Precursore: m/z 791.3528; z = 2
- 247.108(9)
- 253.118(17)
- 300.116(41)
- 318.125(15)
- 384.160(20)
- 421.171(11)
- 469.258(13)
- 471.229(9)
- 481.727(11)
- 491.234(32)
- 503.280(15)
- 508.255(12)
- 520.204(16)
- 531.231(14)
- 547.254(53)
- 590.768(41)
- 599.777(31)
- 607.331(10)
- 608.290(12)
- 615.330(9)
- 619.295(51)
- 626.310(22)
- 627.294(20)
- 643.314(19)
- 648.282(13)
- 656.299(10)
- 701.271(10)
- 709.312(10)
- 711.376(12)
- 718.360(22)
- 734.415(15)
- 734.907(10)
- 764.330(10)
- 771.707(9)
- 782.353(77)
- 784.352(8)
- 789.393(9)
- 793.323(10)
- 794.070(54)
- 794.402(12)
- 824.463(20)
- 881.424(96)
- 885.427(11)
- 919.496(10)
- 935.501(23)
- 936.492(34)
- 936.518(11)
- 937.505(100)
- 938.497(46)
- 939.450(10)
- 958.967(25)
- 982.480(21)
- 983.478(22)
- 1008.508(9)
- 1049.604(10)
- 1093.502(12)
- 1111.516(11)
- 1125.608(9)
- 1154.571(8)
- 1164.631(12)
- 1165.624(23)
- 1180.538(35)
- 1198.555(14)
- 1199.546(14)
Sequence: M(ox)VMLQYVTESMAY
P(correct): 80%
Other contenders: MVM(ox)LQYVTESMAY (20%)
The site of the modification is ambiguous.
Protein: Very long-chain specific acyl-CoA dehydrogenase, mitochondrial (ACADVL, P49748); Residues: 386-398; Measured neutral mass: 1580.691 Da
Fragment annotation for the first candidate:
m/z 247.108: b2
m/z 253.118: y2
m/z 384.160: y3
m/z 491.234: b4
m/z 619.295: b5
m/z 701.271: y6
m/z 718.360: b6-CH4SO
m/z 782.353: b6
m/z 881.424: b7
m/z 982.480: b8
m/z 983.478: b8 M+1
m/z 1093.502: b9-H2O
m/z 1111.516: b9
m/z 1180.538: b10-H2O
m/z 1198.555: b10

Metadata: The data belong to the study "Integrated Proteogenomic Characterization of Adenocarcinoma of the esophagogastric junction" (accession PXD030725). This sample is of Homo sapiens origin. Sample details: material: esophagogastric junction tissue. Enzyme used for proteolysis: trypsin. The measurements were made on autoflex.